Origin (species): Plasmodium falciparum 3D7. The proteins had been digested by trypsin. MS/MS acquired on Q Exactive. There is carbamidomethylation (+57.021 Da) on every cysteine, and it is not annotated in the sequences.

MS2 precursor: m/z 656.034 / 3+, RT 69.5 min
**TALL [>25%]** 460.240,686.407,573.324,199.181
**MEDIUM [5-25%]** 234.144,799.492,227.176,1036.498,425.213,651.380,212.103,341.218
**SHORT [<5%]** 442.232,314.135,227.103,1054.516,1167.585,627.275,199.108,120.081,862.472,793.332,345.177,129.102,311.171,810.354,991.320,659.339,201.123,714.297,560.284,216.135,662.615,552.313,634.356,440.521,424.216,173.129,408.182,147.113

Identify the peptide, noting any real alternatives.
LINPNVNSDSLIIIPESK, 99%

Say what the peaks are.
  460.240 y4
  686.407 y6
  573.324 y5
  199.181 a2
  234.144 y2
  799.492 y7
  227.176 b2
  1036.498 b10-H2O
  425.213 int NPNV
  651.380 b6
  212.103 int NP
  341.218 b3
  442.232 y4-H2O
  314.135 int PES
  227.103 int PE
  1054.516 b10
  627.275 int PNVNSD
  199.108 int PE-CO
  345.177 y3-H2O
  129.102 y1-H2O
  311.171 int PNV
  201.123 int SL
  216.135 y2-H2O
  552.313 b5
  634.356 b6-NH3
  173.129 int SL-CO
  147.113 y1